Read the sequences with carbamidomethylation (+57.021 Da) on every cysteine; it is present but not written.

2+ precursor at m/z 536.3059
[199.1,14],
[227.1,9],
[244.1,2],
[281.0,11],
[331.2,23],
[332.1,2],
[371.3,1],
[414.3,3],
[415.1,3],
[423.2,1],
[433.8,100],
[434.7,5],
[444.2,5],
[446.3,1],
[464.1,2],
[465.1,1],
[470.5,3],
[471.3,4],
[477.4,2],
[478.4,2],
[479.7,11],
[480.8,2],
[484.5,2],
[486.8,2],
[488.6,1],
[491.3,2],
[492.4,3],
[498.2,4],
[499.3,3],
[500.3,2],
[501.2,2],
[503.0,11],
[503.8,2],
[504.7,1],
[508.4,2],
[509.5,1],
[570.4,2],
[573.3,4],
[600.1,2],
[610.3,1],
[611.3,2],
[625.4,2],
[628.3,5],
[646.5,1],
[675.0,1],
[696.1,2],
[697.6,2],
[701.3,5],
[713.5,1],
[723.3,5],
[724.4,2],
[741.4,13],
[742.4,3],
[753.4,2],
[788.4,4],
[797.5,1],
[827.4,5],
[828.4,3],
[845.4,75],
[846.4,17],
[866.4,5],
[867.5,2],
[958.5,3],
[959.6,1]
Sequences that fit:
1. IIGSQEIPSK (confidence 99%)
Modifications: none
Mass error: +0.1 ppm
Cleavages seen: 7 of 9
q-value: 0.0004
Source protein: PDxFFG protein (mhp165, Q601N7)
Position in protein: 1742-1751
Measured neutral mass: 1070.597 Da
Labelled peaks:
m/z 199.1: a2
m/z 227.1: b2
m/z 331.2: y3
m/z 444.2: y4
m/z 479.7: y9++
m/z 573.3: y5
m/z 628.3: b6
m/z 701.3: y6
m/z 723.3: b7-H2O
m/z 741.4: b7
m/z 742.4: b7 iso1
m/z 788.4: y7
m/z 827.4: y8-H2O
m/z 845.4: y8
m/z 846.4: y8 iso1
m/z 958.5: y9
m/z 959.6: y9 iso1

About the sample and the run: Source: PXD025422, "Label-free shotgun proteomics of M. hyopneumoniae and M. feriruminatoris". Organisms in this study: Mesomycoplasma hyopneumoniae 232 and Mycoplasma feriruminatoris. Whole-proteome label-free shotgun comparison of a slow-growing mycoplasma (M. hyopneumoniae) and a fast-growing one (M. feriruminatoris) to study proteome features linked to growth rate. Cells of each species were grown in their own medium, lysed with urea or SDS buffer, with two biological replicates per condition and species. Sample conditions: strain: 232; material: cells; medium: Hayflick medium without glucose with 0.5% sodium pyruvate; time: 48 h growth. Proteins were subjected to digestion with trypsin. Acquired on LTQ Orbitrap Velos with CID. Expect fragment mass errors of up to 0.5 m/z.